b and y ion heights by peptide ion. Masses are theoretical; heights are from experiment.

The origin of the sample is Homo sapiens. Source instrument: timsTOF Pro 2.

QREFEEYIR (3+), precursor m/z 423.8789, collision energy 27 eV
288.203: 34 <y2>
345.664: 47 <b5++>
414.210: 23 <b3>
451.266: 72 <y3>
493.235: 44 <y7++>
561.278: 24 <b4>
571.285: 27 <y8++>
580.309: 100 <y4>
690.321: 69 <b5>
709.352: 17 <y5>
819.363: 27 <b6>
856.420: 33 <y6>
982.427: 21 <b7>

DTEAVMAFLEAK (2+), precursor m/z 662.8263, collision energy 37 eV
218.150: 30 <y2>
346.124: 23 <b3>
347.193: 32 <y3>
417.162: 71 <b4>
460.277: 28 <y4>
516.230: 45 <b5>
607.345: 28 <y5>
678.382: 43 <y6>
718.308: 25 <b7>
809.423: 100 <y7>
865.376: 18 <b8>
908.491: 15 <y8>
979.528: 75 <y9>
1108.571: 20 <y10>

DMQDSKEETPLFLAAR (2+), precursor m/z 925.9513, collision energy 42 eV
577.346: 100 <y5>
705.287: 51 <b6>
787.482: 67 <y7>
888.530: 62 <y8>
963.372: 62 <b8>
1017.573: 72 <y9>
1064.420: 67 <b9>
1146.615: 76 <y10>

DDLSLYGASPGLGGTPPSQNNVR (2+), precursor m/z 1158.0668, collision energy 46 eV
502.273: 73 <y4>
544.261: 64 <b5>
707.325: 45 <b6>
764.346: 77 <b7>
814.417: 34 <y7>
835.383: 77 <b8>
911.469: 73 <y8>
922.415: 51 <b9>
1189.573: 70 <b12>
1246.595: 51 <b13>
1393.718: 40 <y14>
1404.664: 100 <b15>

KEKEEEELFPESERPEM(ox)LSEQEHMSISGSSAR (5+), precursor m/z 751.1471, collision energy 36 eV
258.145: 71 <b2>
387.187: 69 <b6++>
420.220: 55 <y4>
448.219: 85 <y9++>
477.242: 30 <y5>
508.251: 55 <b8++>
515.282: 84 <b4>
516.748: 100 <y10++>
564.274: 73 <y6>
581.785: 91 <b9++>
630.311: 48 <b10++>
644.325: 50 <b5>
645.299: 53 <y12++>
677.358: 49 <y7>
753.336: 97 <y14++>
764.390: 68 <y8>
773.368: 46 <b6>
809.878: 73 <y15++>
895.430: 44 <y9>
902.410: 60 <b7>
1015.494: 27 <b8>
1032.489: 44 <y10>
1162.563: 55 <b9>

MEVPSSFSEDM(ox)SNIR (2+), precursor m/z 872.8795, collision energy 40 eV
261.090: 82 <b2>
360.159: 48 <b3>
636.313: 57 <y5>
751.340: 84 <y6>
778.344: 72 <b7>
880.383: 53 <y7>
967.415: 54 <y8>
1114.483: 67 <y9>
1201.515: 28 <y10>
1385.600: 100 <y12>